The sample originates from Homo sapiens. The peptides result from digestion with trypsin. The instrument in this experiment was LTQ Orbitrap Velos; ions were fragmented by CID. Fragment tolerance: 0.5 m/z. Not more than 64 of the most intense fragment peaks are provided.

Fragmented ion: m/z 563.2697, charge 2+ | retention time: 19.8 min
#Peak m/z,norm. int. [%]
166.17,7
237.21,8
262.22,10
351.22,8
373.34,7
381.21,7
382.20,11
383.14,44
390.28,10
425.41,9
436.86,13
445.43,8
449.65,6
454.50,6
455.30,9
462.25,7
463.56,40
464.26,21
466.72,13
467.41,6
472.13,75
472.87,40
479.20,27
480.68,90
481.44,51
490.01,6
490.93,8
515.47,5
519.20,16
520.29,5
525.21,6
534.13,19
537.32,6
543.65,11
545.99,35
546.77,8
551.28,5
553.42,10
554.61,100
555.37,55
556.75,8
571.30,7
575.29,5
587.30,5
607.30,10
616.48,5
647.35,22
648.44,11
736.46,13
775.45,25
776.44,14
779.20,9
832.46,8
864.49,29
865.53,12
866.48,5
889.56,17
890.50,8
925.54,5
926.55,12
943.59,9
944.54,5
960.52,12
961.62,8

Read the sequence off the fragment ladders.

Charge 2+ and m/z 563.2697 put the neutral mass of the precursor at 1124.525 Da.

The y ions, taken from the C-terminus, build up from water plus a proton (19.018):
y1 166.17: +147.15 = F
y2 237.21: +71.04 = A
y3 351.22: +114.01 = N
y4 479.20: +127.98 = K/Q
y5 607.30: +128.10 = K/Q
y6 736.46: +129.16 = E
y7 864.49: +128.03 = K/Q
Last y -> MH+ (whole peptide): 261.04 = a gap that could be F + N, or M(+15.99) + N

b ions: N-terminus first, starting mass one proton (1.007):
b2 262.22: +261.21 = a gap that could be F + N, or M(+15.99) + N
b3 390.28: +128.06 = K/Q
b4 519.20: +128.92 = E
b5 647.35: +128.15 = K/Q
b6 775.45: +128.10 = K/Q
b7 889.56: +114.11 = N
b8 960.52: +70.96 = A
From the end of the b ladder to the whole peptide (MH+, less water): 147.00 = F

Result: <261.21>(K/Q)E(K/Q)(K/Q)NAF, incomplete where a mass is shown.

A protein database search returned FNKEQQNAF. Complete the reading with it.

261.21: FN, 261.111 by calculation
Peptide mass: 1124.525 Da (calculated).

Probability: 99%
Matched peaks: prec-H2O++ = 554.61, y7 = 864.49, y4 = 479.20, b6 = 775.45, b5 = 647.35, b7 = 889.56, b4 = 519.20, b6 isotope = 776.44, y6 = 736.46, b8 = 960.52, y7 isotope = 865.53, b5 isotope = 648.44, y5 = 607.30, b3 = 390.28, b2 = 262.22, b8-NH3 = 943.59, b8 isotope = 961.62, b7 isotope = 890.50, y3 = 351.22, y2 = 237.21, y4-NH3 = 462.25, b3-NH3 = 373.34, y1 = 166.17, y8++ = 490.01, b4 isotope = 520.29, b8-NH3 isotope = 944.54